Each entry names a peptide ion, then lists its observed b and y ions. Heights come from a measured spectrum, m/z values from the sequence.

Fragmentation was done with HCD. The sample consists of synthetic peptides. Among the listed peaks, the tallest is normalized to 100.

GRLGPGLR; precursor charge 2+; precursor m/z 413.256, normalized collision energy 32
175.119	100	y1
214.130	26	b2
221.642	11	y4^2+
241.148	3	b5^2+
269.658	4	b6^2+
288.203	3	y2
306.695	4	y6^2+
326.200	4	b7^2+
327.214	9	b3
345.224	4	y3
384.235	20	b4
384.746	4	y7^2+
442.277	36	y4
481.288	4	b5
499.299	87	y5
538.310	64	b6
612.383	84	y6
651.394	42	b7

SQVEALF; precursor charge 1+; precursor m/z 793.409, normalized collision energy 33
166.086	3	y1
216.098	100	b2
279.170	10	y2
315.166	48	b3
444.209	24	b4
515.246	25	b5
628.330	5	b6

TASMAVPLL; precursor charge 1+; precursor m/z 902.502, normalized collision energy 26
245.186	3	y2
260.124	2	b3
342.239	100	y3
391.165	4	b4
441.307	16	y4
462.202	64	b5
561.270	66	b6
658.323	3	b7
771.407	4	b8

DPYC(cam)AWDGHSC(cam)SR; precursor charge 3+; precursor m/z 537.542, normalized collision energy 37
175.119	13	y1
213.087	41	b2
262.151	8	y2
323.640	20	y5^2+
352.151	24	y6^2+
376.150	12	b3
409.664	22	y7^2+
422.182	22	y3
502.704	28	y8^2+
509.214	100	y4
536.181	3	b4
538.222	28	y9^2+
607.218	3	b5
618.238	26	y10^2+
646.273	27	y5
699.769	8	y11^2+
703.294	92	y6
818.321	81	y7
1004.400	39	y8
1075.437	23	y9
1235.468	2	y10

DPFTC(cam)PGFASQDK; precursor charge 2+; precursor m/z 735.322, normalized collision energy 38
147.113	12	y1
213.087	58	b2
262.140	26	y2
360.155	38	b3
390.198	14	y3
461.203	18	b4
477.230	61	y4
505.224	6	y9^2+
548.267	34	y5
621.234	3	b5
695.336	15	y6
752.357	24	y7
849.410	100	y8
993.413	2	b9
1009.441	19	y9
1110.488	12	y10
1257.557	4	y11

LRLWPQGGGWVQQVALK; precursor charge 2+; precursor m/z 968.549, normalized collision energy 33
147.113	89	y1
260.197	54	y2
270.192	18	b2
331.234	57	y3
430.302	21	y4
569.356	100	b4
576.309	21	b10^2+
689.873	39	b12^2+
753.902	39	b13^2+
965.532	25	b9
1151.611	75	b10
1250.679	68	b11
1367.743	29	y13
1378.738	64	b12

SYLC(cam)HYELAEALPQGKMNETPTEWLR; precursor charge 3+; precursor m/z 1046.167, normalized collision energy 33
175.119	44	y1
251.103	46	b2
364.187	13	b3
474.282	39	y3
569.255	9	b9^2+
661.276	37	b5
731.361	9	y12^2+
801.425	100	y6
824.340	31	b6
843.917	30	y14^2+
900.459	13	y15^2+
902.473	46	y7
953.382	48	b7
1031.516	31	y8
1066.466	35	b8
1137.503	30	b9
1145.559	57	y9
1266.546	37	b10
1276.599	46	y10
1337.583	33	b11
1404.694	9	y11
1450.667	20	b12
1461.715	26	y12
1686.827	30	y14

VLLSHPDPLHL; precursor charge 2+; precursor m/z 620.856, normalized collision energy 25
132.102	21	y1
213.160	35	b2
269.161	54	y2
326.244	11	b3
414.722	11	y7^2+
458.238	31	y8^2+
479.298	70	y4
514.780	51	y9^2+
550.335	39	b5
555.309	83	b10^2+
571.322	15	y10^2+
691.377	100	y6
762.414	71	b7
828.436	21	y7
915.468	20	y8
972.551	79	b9
1028.552	31	y9

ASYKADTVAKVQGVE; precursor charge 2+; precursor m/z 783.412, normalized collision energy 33
148.060	52	y1
159.076	16	b2
247.129	15	y2
322.140	7	b3
369.177	14	b7^2+
432.209	52	y4
450.235	30	b4
518.277	4	b10^2+
521.272	73	b5
523.280	5	y10^2+
531.277	16	y5
558.798	30	y11^2+
567.811	25	b11^2+
622.846	63	y12^2+
631.841	30	b12^2+
636.299	50	b6
659.372	45	y6
660.351	32	b13^2+
704.378	24	y13^2+
709.886	20	b14^2+
730.409	59	y7
737.346	22	b7
747.894	10	y14^2+
829.478	21	y8
836.415	56	b8
907.452	65	b9
930.525	29	y9
1035.547	24	b10
1045.552	47	y10
1116.589	100	y11
1134.615	27	b11
1244.684	15	y12
1262.674	10	b12
1319.695	4	b13

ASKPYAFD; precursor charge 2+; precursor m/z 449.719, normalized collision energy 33
134.045	100	y1
159.076	15	b2
281.113	63	y2
287.171	6	b3
352.150	3	y3
547.287	19	b5
612.266	27	y5
618.325	62	b6
740.361	24	y6
765.393	3	b7
827.393	14	y7

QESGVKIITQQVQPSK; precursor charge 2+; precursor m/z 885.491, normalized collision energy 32
147.113	12	y1
234.145	17	y2
258.108	10	b2
331.198	100	y3
402.162	7	b4
459.256	10	y4
501.230	6	b5
558.325	5	y5
606.833	4	b11^2+
629.325	4	b6
635.380	2	y11^2+
686.383	4	y6
742.409	9	b7
756.941	11	y14^2+
855.493	5	b8
915.489	23	y8
956.541	4	b9
1028.573	26	y9
1084.600	4	b10
1141.658	22	y10
1269.753	20	y11
1311.727	9	b12
1425.842	2	y13
1439.785	14	b13
1512.874	4	y14

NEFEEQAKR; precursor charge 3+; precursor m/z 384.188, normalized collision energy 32
175.119	96	y1
187.629	6	y3^2+
244.093	15	b2
251.658	11	y4^2+
303.214	51	y2
316.180	26	y5^2+
374.251	100	y3
380.701	77	y6^2+
454.235	30	y7^2+
502.310	74	y4
631.352	85	y5
760.395	47	y6

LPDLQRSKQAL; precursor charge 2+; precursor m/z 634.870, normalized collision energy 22
132.102	3	y1
203.139	3	y2
211.144	4	b2
326.171	11	b3
331.198	12	y3
439.255	4	b4
459.293	4	y4
469.775	3	b8^2+
472.288	14	y8^2+
529.801	26	y9^2+
533.804	66	b9^2+
546.325	4	y5
567.314	3	b5
569.322	82	b10^2+
578.328	100	y10^2+
702.426	8	y6
723.415	5	b6
830.484	9	y7
938.542	28	b8
943.568	9	y8
1058.595	13	y9
1155.648	3	y10